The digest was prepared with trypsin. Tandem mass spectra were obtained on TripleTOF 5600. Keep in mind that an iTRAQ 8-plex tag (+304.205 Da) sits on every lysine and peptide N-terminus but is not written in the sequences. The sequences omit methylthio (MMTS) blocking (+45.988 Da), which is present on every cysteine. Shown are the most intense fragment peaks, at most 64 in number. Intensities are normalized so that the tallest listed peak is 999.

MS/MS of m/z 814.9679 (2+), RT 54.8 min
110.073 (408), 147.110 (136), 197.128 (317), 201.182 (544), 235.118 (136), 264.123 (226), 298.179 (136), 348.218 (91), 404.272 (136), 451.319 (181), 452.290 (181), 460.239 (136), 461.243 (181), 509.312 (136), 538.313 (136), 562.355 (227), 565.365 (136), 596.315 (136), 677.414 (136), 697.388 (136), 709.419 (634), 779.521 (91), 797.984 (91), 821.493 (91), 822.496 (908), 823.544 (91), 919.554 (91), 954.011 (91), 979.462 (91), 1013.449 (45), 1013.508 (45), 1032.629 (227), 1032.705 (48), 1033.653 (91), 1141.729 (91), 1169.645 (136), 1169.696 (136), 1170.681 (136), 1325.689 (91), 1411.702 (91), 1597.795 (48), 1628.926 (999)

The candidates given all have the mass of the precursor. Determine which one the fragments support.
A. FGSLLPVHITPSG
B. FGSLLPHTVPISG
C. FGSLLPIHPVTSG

Result: C, FGSLLPIHPVTSG.

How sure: high, 99%
Assigned peaks: 110.07 (imm H), 264.12 (y3), 460.24 (y5), 509.31 (b2), 709.42 (b4), 822.50 (b5), 919.55 (b6), 1032.63 (b7), 1169.70 (b8), 1628.93 (precursor)